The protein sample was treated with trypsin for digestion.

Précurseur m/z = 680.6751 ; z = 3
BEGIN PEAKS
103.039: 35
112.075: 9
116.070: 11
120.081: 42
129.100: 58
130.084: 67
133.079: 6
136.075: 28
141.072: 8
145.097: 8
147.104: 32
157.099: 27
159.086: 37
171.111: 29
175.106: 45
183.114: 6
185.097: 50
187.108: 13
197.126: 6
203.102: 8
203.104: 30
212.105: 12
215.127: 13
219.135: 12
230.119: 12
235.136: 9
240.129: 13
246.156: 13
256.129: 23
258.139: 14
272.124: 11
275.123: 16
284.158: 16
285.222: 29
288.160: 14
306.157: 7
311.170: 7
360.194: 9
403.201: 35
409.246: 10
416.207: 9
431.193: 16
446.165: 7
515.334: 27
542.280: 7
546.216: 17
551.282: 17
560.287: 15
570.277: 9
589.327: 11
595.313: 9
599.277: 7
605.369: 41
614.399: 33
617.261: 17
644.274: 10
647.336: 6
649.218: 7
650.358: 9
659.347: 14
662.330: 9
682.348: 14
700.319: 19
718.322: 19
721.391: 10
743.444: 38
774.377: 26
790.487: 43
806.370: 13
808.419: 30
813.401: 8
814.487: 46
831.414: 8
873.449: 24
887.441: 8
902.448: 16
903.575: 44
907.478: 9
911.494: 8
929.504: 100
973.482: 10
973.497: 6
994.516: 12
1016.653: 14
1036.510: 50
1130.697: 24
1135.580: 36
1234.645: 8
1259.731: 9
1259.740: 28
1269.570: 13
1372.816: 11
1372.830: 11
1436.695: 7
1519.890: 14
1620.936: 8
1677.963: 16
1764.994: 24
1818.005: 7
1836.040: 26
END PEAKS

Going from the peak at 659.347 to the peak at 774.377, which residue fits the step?
gap=115.030; residue=aspartate (D); residue mass=115.027

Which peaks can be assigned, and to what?
- 560.287: y4
- 659.347: y5
- 774.377: y6
- 873.449: y7
- 1036.510: y8
- 1135.580: y9
- 1234.645: y10
- 1436.695: y12
- 171.111: b2
- 806.370: b9
- 130.084: y1-NH3
- 542.280: y4-H2O
- 311.170: b4-H2O
- 887.441: b10-H2O
- 120.081: F immonium
- 136.075: Y immonium

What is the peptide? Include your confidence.
VASAFGASDVVYVDVFEHK
Assignment confidence: 99%

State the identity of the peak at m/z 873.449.
m/z 873.449 represents y7, namely the last 7 residues (VDVFEHK), charge 1+.